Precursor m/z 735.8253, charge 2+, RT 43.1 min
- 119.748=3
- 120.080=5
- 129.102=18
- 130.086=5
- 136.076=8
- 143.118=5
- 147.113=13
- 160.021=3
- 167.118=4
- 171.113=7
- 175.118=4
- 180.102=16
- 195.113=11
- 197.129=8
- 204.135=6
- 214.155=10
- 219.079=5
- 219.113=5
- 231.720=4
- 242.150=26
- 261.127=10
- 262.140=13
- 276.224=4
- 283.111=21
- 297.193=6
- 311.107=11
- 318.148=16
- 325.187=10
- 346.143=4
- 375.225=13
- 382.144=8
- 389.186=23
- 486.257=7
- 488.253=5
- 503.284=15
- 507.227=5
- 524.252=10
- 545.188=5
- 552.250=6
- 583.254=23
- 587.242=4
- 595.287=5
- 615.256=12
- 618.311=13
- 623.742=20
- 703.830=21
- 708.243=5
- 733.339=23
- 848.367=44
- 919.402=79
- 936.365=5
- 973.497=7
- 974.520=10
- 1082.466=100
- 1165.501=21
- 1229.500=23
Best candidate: AGIM(ox)YADDDQLDK
How sure: confident, 99%
Modified residues: oxidation on M4
Elemental formula: C61H95N15O25S
Theoretical neutral mass: 1469.6344 Da
Precursor error: +1.1 ppm
Share of listed intensity explained: 80%
Bond coverage: 10 of 12
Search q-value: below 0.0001
Source protein: TraB domain-containing protein (KIW84_065448, A0A9D4WEN9)
Organism: Pisum sativum
Measured neutral mass: 1469.636 Da
Residues whose order the peaks leave open: A1-I3
Matched peaks: 129.102: y1-H2O; 130.086: y1-NH3; 136.076: Y immonium; 143.118: int(GI-CO); 147.113: y1; 171.113: int(GI); 214.155: a3; 242.150: b3; 261.127: int(IM(ox)); 262.140: y2; 283.111: int(M(ox)Y-CO); 311.107: int(M(ox)Y); 318.148: int(GIM(ox)); 325.187: b4-CH4SO; 375.225: y3; 382.144: int(M(ox)YA); 389.186: b4; 486.257: y4-NH3; 488.253: b5-CH4SO; 503.284: y4; 524.252: a5; 552.250: b5; 583.254: y10-CH4SO^2; 615.256: y10^2; 618.311: y5; 703.830: precursor-CH4SO^2; 733.339: y6; 848.367: y7; 919.402: y8; 1082.466: y9; 1165.501: y10-CH4SO; 1229.500: y10

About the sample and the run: The material is from Lathyrus oleraceus. Recorded for this sample: material: chloroplast membrane fraction; extract: sucrose gradient membrane fraction, in-gel tryptic digest. Cleavage enzyme: trypsin. Data acquired on Orbitrap Eclipse.